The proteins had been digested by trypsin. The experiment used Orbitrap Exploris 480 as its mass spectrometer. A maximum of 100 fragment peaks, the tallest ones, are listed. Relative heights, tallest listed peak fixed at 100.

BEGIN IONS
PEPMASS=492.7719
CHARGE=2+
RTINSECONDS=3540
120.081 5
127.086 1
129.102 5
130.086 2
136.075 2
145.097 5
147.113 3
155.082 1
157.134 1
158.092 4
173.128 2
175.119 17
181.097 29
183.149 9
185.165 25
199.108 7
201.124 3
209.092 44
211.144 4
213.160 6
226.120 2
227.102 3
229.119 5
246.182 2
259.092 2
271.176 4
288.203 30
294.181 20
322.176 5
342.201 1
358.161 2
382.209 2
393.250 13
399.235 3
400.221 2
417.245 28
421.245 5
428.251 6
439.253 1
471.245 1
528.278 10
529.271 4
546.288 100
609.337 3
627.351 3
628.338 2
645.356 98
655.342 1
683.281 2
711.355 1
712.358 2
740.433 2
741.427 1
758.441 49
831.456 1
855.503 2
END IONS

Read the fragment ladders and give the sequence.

Taking the precursor at m/z 492.7719 with its charge of 2+, we get a neutral mass of 983.529 Da.

y ladder as read from the C-terminus, with water plus a proton (19.018) as the base:
y1 175.119: +156.101 = R
y2 288.203: +113.084 = L/I
y3 417.245: +129.042 = E
y4 546.288: +129.043 = E
y5 645.356: +99.068 = V
y6 758.441: +113.085 = L/I
Remaining mass between the last y ion and MH+: 226.10 = a gap (could be E + P, in either order)

Stepping through the b ions from the N-terminus, beginning from a proton (1.007):
b2 227.102: +226.095 = a gap (could be E + P, in either order)
b4 439.253: +212.151 = a gap (could be L/I + V, in either order)

Partial sequence: [226.095]LVEELR. L stands for leucine or isoleucine, which have the same mass.

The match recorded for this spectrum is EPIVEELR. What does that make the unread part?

EP weighs 226.095, for the gap of 226.095.
Its calculated mass is 983.529 Da, and the precursor gives 983.529.

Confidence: confident, 99%
Marked peaks: y1 175.12, y2 288.20, y3 417.25, y4 546.29, y5 645.36, y6 758.44, y7++ 428.25, b2 227.10, b4 439.25, y1-NH3 158.09, y2-NH3 271.18, y3-H2O 399.24, y3-NH3 400.22, y4-H2O 528.28, y5-H2O 627.35, y6-H2O 740.43, b2-H2O 209.09, b3-H2O 322.18, b4-H2O 421.25, a2 199.11, int(PI-CO) 183.15, int(IV-CO) 185.17, int(VE-CO) 201.12, int(PI) 211.14, int(IV) 213.16, int(VE) 229.12, int(EE) 259.09, int(IVE) 342.20, int(VEE) 358.16, int(IVEE) 471.25